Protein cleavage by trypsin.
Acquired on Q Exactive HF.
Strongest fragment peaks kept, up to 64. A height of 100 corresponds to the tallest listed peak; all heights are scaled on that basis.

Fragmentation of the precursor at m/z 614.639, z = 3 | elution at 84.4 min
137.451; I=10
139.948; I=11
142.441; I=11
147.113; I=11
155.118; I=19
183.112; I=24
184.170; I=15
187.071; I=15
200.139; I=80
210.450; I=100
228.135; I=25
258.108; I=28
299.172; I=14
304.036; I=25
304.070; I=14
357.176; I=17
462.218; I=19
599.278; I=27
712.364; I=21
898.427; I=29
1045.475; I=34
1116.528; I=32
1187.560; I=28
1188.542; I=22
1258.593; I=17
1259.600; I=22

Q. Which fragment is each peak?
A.
200.139 a(2)
1045.475 y(9)
1116.528 y(10)
898.427 y(8)
258.108 int AGE
1187.560 y(11)
599.278 y(5)
228.135 b(2)
1259.600 y(12) isotope
712.364 y(6)
462.218 y(4)
357.176 int AGEV
1258.593 y(12)
187.071 int GE
299.172 b(3)
147.113 y(1)

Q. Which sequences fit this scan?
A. NLAGEVAAAFADIHGEEK 0.99

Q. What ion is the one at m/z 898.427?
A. The peak at m/z 898.427 is y(8): the last 8 residues (ADIHGEEK), charge 1+.